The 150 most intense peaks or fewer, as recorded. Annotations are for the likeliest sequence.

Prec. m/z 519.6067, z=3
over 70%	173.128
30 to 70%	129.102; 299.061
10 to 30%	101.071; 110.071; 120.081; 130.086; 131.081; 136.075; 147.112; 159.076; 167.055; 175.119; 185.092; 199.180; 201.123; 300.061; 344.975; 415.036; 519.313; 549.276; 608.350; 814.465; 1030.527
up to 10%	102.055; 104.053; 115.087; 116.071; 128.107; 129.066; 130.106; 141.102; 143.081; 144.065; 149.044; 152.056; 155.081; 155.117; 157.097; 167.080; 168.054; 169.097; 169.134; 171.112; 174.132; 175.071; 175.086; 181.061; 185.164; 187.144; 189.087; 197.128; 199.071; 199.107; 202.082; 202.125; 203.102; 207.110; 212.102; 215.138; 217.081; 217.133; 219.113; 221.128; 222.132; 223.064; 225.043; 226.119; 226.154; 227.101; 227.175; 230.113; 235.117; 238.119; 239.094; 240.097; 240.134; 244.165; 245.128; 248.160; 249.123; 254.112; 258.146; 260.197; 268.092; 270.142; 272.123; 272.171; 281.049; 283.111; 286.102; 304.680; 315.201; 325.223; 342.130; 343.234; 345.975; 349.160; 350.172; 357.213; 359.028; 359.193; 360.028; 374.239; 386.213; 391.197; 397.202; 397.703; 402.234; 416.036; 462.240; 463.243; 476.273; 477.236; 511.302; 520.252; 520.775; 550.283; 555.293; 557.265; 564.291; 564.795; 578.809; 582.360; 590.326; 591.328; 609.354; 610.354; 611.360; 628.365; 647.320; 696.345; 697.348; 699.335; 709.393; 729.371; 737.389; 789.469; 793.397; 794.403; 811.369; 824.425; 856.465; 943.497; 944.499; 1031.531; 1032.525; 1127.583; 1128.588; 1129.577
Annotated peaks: y1 = 147.112, y2 = 260.197, y3 = 374.239, y4 = 511.302, y5 = 608.350, y5++ = 304.680, y6 = 709.393, y7 = 856.465, y8 = 943.497, y9 = 1030.527, y10 = 1127.583, y10++ = 564.291, b2 = 201.123, b4 = 359.193, y1-H2O = 129.102, y1-NH3 = 130.086, y3-NH3 = 357.213, y8-H2O++ = 463.243, y10-H2O++ = 555.293, b3-H2O = 270.142, a2 = 173.128, int(SAA-H2O) = 212.102, int(SAA) = 230.113, int(AAP) = 240.134, int(PSS-H2O) = 254.112, int(VSA) = 258.146, int(PSS) = 272.123, int(PHN) = 349.160, imm. H = 110.071, imm. F = 120.081, y1-H2O isotope = 130.106, a2 isotope = 174.132, b2 isotope = 202.125, y10++ isotope = 564.795, y5 isotope = 609.354, y5 2nd isotope = 610.354, y8 isotope = 944.499, y9 isotope = 1031.531, y10 isotope = 1128.588
Leading candidate: TVSAAPSSFTPHNLK
Probability: 0.99
Modified residues: none
Mass error: -0.8 ppm
Bonds covered: 12 of 14
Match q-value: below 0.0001
Organism: Drosophila melanogaster
Observed mass: 1555.798 Da

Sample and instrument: Species of origin: Drosophila melanogaster. Protein cleavage by trypsin. Data were collected with HCD fragmentation on Q Exactive.